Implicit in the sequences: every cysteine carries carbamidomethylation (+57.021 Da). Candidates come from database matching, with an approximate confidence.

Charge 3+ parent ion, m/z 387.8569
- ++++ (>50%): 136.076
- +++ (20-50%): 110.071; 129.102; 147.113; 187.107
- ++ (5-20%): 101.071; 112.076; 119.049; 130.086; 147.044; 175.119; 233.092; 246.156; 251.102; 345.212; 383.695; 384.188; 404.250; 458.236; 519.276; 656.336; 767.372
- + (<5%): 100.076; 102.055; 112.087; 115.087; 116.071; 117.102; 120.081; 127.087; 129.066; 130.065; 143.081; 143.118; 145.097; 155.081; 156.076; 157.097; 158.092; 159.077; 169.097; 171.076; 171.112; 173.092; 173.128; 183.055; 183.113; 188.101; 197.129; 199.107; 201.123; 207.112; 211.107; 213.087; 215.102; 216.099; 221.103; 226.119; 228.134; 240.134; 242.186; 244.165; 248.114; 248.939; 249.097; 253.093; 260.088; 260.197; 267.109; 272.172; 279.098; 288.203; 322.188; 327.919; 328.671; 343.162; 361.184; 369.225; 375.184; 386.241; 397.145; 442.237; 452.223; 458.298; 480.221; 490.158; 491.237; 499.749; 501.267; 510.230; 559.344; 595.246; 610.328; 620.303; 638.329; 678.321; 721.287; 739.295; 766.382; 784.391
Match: YDVQHN[Deamidated]GSLK (99%)
Elemental formula: C50H76N14O18
Precursor error: +2.3 ppm
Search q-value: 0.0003
Species: Homo sapiens
Order taken from the database: G7-S8
Interpreted peaks:
  147.113 y1
  260.197 y2
  404.250 y4
  519.276 y5
  656.336 y6
  328.671 y6 2+
  784.391 y7
  442.237 y8 2+
  499.749 y9 2+
  279.098 b2
  129.102 y1-H2O
  130.086 y1-NH3
  242.186 y2-H2O
  386.241 y4-H2O
  501.267 y5-H2O
  638.329 y6-H2O
  766.382 y7-H2O
  767.372 y7-NH3
  383.695 y7-H2O 2+
  384.188 y7-NH3 2+
  491.237 y9-NH3 2+
  251.102 a2
  173.128 internal SL-CO
  183.113 internal SL-H2O
  187.107 internal DV-CO
  201.123 internal SL
  215.102 internal DV
  228.134 internal VQ
  253.093 internal HN[Deamidated]
  260.088 internal N[Deamidated]GS
  343.162 internal DVQ
  397.145 internal HN[Deamidated]GS
  480.221 internal DVQH
  101.071 Q immonium
  110.071 H immonium
  136.076 Y immonium

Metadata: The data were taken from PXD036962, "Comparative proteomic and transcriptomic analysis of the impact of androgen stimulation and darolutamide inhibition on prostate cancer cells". Species sampled: Homo sapiens. Androgen-sensitive VCaP prostate cancer cells were stimulated with the synthetic androgen R1881 and treated with the AR antagonist darolutamide, and profiled by label-free proteomics at two time points. The study compares protein responses with transcript responses to androgen stimulation and AR inhibition. Experimental condition: strain: VCaP; material: prostate cancer cell line. Digestion was done with trypsin. Instrument: Q Exactive Plus (fragmentation by HCD).